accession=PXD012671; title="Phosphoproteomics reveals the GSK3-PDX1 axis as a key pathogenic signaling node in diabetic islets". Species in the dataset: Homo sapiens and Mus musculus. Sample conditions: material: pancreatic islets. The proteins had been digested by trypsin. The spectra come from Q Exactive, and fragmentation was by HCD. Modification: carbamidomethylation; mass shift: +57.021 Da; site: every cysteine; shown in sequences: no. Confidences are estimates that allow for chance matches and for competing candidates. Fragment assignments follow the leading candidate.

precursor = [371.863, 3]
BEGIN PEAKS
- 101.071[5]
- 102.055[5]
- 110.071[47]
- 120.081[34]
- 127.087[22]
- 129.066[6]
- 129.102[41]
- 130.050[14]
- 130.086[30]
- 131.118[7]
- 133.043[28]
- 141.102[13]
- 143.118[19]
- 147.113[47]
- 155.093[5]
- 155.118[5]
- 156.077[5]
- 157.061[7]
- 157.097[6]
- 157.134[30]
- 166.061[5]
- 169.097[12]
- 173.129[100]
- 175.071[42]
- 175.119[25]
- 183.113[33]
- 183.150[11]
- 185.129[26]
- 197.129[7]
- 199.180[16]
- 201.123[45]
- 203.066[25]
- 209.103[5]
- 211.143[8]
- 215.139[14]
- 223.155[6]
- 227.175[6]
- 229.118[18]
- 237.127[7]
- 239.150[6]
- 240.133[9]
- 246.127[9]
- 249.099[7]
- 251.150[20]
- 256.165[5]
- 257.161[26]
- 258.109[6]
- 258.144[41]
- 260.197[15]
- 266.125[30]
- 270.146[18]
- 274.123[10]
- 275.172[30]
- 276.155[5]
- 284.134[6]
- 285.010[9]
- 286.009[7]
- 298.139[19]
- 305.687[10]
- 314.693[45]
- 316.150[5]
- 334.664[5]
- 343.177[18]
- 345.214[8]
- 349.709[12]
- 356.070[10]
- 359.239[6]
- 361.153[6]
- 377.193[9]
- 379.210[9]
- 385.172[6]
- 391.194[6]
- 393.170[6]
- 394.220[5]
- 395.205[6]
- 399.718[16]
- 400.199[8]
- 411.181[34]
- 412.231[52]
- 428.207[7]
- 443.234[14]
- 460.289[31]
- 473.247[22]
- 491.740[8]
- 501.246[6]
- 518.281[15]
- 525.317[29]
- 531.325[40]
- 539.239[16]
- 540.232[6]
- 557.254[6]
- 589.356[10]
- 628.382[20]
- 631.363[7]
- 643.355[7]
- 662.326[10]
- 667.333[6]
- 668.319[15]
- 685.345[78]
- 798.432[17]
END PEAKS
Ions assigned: 147.113 (y1); 275.172 (y2); 412.231 (y3); 525.317 (y4); 685.345 (y5); 343.177 (y5++); 798.432 (y6); 399.718 (y6++); 443.234 (y7++); 229.118 (b2); 316.150 (b3); 129.102 (y1-H2O); 130.086 (y1-NH3); 257.161 (y2-H2O); 258.144 (y2-NH3); 394.220 (y3-H2O); 395.205 (y3-NH3); 668.319 (y5-NH3); 334.664 (y5-NH3++); 491.740 (y8-H2O++); 298.139 (b3-H2O); 201.123 (a2); 361.153 (internal SLC); 379.210 (internal LHQ); 411.181 (internal CLH); 539.239 (internal CLHQ); 101.071 (immonium Q); 110.071 (immonium H); 133.043 (immonium C(cam))
First choice: LDSLCLHQK (confidence 99%)
Theoretical neutral mass: 1112.5648 Da
Matched intensity: 41%
Cleavages seen: 7 of 8
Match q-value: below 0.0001
Protein's organism: Homo sapiens
Order taken from the database: L1-D2